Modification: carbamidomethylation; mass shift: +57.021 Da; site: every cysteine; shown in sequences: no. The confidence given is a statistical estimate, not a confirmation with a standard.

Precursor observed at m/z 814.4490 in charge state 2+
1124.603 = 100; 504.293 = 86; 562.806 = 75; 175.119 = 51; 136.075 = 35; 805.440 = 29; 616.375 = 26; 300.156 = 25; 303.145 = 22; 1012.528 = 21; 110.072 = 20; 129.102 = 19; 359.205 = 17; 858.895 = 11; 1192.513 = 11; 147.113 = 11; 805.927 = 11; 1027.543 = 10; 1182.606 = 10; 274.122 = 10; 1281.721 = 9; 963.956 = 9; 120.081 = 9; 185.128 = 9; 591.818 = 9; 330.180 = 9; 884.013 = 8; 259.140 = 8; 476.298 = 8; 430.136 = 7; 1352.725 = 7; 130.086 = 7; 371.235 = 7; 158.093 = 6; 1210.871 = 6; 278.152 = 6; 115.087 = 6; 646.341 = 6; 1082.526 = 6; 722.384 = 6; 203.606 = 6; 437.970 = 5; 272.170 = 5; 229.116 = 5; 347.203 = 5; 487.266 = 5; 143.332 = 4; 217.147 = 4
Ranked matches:
- IAYRPPGQELGVATR - near certain
Modifications: none
Bonds covered: 8 of 14
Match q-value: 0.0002
From protein: FRAS1-related extracellular matrix protein 2 (FREM2, Q5SZK8)
Location: 784-798
Taxon: Homo sapiens
Order not fixed by the main ion series: I1-A2, Y3-R4, P6-E9, L10-G11
Fragment ions:
1124.603 = 100 <y11>; 504.293 = 86 <b4>; 562.806 = 75 <y11++>; 175.119 = 51 <y1>; 136.075 = 35 <Y immonium>; 805.440 = 29 <precursor-H2O++>; 616.375 = 26 <y6>; 300.156 = 25 <ELG internal>; 303.145 = 22 <?>; 1012.528 = 21 <b9>; 110.072 = 20 <?>; 129.102 = 19 <?>; 359.205 = 17 <?>; 858.895 = 11 <?>; 1192.513 = 11 <?>; 147.113 = 11 <?>; 805.927 = 11 <precursor-NH3++>; 1027.543 = 10 <y10>; 1182.606 = 10 <b11>; 274.122 = 10 <?>; 1281.721 = 9 <?>; 963.956 = 9 <?>; 120.081 = 9 <?>; 185.128 = 9 <b2>; 591.818 = 9 <b11++>; 330.180 = 9 <b3-H2O>; 884.013 = 8 <?>; 259.140 = 8 <y2-NH3>; 476.298 = 8 <a4>; 430.136 = 7 <?>; 1352.725 = 7 <b13>; 130.086 = 7 <?>; 371.235 = 7 <?>; 158.093 = 6 <y1-NH3>; 1210.871 = 6 <?>; 278.152 = 6 <?>; 115.087 = 6 <?>; 646.341 = 6 <?>; 1082.526 = 6 <?>; 722.384 = 6 <y13++>; 203.606 = 6 <?>; 437.970 = 5 <?>; 272.170 = 5 <?>; 229.116 = 5 <?>; 347.203 = 5 <y3>; 487.266 = 5 <b4-NH3>; 143.332 = 4 <?>; 217.147 = 4 <?>

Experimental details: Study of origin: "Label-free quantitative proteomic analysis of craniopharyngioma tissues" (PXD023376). Biological source: Homo sapiens. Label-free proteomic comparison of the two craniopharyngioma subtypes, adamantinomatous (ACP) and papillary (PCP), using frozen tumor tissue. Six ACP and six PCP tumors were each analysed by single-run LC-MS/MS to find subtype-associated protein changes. Sample conditions: material: tumor tissue; clinical group: adamantinomatous craniopharyngioma. Digestion enzyme: trypsin. MS2 spectra: HCD, acquired on Q Exactive Plus.